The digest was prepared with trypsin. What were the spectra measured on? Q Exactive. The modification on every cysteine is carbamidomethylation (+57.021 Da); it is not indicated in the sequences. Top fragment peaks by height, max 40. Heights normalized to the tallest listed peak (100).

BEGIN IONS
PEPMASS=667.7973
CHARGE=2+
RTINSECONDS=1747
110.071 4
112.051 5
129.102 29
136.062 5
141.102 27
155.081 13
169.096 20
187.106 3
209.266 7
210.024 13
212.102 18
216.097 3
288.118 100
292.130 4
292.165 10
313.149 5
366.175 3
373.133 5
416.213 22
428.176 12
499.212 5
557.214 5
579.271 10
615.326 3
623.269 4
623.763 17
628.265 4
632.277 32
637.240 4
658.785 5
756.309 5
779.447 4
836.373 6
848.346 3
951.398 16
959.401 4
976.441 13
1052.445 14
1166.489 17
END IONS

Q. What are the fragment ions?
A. 288.118 (y3); 416.213 (y4); 579.271 (y5); 836.373 (y7); 951.398 (y8); 1052.445 (y9); 1166.489 (y10); 632.277 (y11^2+); 169.096 (b2); 499.212 (b5); 628.265 (b6); 756.309 (b7); 623.269 (y11-18^2+); 623.763 (y11-17^2+); 366.175 (b4-18); 141.102 (a2); 658.785 (precursor-18^2+); 155.081 (internal PG); 212.102 (internal PN); 216.097 (internal NT); 292.130 (internal QY); 292.165 (internal YK); 313.149 (internal PNT); 373.133 (internal DEQ); 428.176 (internal PNTD); 557.214 (internal PNTDE)

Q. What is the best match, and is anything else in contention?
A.
1) APNTDEQYKPGD | 99%

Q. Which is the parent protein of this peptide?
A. Prealbumin-like fold domain-containing protein (RAM_41670, A0A9R0P5Q8), residues 77 to 88.

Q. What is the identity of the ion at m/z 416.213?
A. It is y4 at m/z 416.213: the last 4 residues (KPGD), charge 1+.